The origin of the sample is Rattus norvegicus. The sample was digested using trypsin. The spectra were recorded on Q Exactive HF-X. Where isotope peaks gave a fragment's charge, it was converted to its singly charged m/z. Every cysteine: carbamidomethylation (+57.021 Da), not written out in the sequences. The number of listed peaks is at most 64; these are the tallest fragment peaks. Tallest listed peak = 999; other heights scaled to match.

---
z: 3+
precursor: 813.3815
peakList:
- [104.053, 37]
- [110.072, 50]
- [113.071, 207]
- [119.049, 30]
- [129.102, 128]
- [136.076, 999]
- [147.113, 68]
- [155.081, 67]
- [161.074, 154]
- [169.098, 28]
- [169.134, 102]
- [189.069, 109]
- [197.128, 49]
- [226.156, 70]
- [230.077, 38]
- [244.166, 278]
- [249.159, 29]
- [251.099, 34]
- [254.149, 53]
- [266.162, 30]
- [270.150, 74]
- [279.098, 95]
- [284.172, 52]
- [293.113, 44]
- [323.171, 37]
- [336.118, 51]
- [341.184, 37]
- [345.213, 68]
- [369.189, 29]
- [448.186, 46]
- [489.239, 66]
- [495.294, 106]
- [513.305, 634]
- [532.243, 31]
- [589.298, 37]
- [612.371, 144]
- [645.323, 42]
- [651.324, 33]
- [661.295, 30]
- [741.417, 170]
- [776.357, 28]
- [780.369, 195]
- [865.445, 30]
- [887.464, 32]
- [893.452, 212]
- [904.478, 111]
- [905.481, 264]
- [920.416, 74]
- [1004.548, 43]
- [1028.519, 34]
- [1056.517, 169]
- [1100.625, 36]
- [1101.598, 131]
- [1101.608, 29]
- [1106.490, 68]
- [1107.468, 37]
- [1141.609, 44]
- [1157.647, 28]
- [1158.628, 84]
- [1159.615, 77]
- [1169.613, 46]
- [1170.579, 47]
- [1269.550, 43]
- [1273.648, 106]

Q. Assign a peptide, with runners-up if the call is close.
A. RYPAYELYLYGEGSYAEEHK
Confidence in the match: high

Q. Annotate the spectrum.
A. 147.11 = y1, 284.17 = y2, 776.36 = y6, 920.42 = y8, 1106.49 = y10, 1269.55 = y11, 651.32 = b5, 780.37 = b6, 893.45 = b7, 1056.52 = b8, 1169.61 = b9, 129.10 = y1-H2O, 266.16 = y2-H2O, 1028.52 = a8, 1141.61 = a9, 110.07 = imm H, 136.08 = imm Y

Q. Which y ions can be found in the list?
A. y1, y2, y6, y8, y10 and y11.

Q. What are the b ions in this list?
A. b5, b6, b7, b8 and b9.

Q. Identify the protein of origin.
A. GPI inositol-deacylase (Pgap1, Q765A7), residues 60 to 79.

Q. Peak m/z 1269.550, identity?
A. That peak, m/z 1269.550, is y11: the last 11 residues (YGEGSYAEEHK), charge 1+.